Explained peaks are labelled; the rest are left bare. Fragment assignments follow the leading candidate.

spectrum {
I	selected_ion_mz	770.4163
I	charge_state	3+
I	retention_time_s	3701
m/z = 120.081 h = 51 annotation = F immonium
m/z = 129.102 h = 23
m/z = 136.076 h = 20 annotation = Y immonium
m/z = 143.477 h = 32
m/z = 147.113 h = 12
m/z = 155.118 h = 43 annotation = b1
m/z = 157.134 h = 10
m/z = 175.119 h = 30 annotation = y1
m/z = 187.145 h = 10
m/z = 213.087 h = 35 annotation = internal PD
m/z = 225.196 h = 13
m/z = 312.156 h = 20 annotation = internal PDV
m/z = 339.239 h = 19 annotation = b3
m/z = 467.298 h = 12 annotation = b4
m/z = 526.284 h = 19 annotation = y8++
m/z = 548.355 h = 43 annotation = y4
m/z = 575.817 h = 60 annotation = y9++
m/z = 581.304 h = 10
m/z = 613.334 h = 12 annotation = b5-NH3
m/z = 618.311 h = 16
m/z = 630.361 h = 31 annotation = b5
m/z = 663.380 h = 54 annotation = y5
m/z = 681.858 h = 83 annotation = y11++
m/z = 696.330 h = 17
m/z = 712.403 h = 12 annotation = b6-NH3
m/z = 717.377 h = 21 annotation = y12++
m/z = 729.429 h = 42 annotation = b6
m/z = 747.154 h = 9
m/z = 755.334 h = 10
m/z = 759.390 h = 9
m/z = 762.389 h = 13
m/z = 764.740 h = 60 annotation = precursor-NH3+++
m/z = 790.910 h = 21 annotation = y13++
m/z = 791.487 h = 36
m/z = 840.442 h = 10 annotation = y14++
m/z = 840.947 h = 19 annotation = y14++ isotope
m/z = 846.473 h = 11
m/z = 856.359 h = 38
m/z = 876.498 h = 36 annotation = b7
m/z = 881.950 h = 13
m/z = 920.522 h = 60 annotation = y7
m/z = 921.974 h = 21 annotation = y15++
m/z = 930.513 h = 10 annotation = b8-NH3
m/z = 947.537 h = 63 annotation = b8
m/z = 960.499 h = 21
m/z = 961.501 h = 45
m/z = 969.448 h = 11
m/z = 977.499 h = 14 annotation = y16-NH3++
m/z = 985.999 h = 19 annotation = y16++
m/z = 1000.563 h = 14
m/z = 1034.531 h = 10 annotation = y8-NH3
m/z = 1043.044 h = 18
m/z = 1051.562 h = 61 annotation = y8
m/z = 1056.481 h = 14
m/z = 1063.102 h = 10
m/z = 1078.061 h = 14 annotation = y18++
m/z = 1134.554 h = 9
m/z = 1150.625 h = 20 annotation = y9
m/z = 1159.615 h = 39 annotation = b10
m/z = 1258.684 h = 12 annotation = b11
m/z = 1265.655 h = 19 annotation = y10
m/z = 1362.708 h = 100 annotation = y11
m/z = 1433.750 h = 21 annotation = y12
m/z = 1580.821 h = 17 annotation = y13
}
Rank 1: (+26.02)-KAIQYVFAPDVMEKDFLLR [0.90]
Monoisotopic mass: 2308.2290 Da; Mass error: -0.8 ppm; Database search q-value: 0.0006; Observed mass: 2308.227 Da; Residues whose order the peaks leave open: A2-I3, E13-K14, F16-L18

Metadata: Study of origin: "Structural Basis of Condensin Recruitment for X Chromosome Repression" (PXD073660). Source organism: Caenorhabditis elegans. Conditions of this sample: treatment: BS3 cross-linking; dose: 0.5 mM BS3; extract: in-gel trypsin digest of cross-linked bands. Proteins were proteolysed with trypsin. The instrument in this experiment was Orbitrap Ascend.